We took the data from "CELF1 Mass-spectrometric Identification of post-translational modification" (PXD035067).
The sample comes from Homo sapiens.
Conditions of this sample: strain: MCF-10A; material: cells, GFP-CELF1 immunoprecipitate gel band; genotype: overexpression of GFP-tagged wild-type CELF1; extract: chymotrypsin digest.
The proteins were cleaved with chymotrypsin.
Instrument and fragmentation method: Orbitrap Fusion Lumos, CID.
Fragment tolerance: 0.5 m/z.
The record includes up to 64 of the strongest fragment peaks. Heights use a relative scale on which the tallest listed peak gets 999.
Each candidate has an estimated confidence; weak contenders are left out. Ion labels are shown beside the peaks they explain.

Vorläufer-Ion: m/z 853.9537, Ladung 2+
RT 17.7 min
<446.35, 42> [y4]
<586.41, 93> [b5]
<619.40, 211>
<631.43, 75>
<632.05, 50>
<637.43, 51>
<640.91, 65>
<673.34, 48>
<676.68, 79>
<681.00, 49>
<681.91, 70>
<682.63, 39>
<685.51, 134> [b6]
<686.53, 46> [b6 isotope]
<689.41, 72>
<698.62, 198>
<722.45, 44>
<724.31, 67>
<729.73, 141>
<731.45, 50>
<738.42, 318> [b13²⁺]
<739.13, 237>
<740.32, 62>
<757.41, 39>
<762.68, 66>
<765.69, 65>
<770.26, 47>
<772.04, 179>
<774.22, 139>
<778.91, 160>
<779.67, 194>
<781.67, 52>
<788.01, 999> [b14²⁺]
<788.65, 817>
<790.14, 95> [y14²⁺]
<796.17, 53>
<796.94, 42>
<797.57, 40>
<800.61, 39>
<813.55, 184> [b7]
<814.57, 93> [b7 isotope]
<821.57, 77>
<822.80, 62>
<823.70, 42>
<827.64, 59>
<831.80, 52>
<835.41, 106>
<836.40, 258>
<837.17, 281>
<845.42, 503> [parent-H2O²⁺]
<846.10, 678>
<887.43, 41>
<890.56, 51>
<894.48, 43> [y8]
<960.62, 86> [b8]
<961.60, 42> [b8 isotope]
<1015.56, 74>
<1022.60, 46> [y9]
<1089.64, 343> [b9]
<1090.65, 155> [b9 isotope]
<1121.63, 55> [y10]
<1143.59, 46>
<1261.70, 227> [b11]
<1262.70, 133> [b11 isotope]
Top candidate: KTRAEVKFEGDTLVN (0.99)
PTMs: none; Elemental formula: C74H123N21O25; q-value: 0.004; Protein: Green fluorescent protein (GFP, P42212); Residues: 107-121; Protein's organism: Aequorea victoria; Peptide ends: one end was not made by the enzyme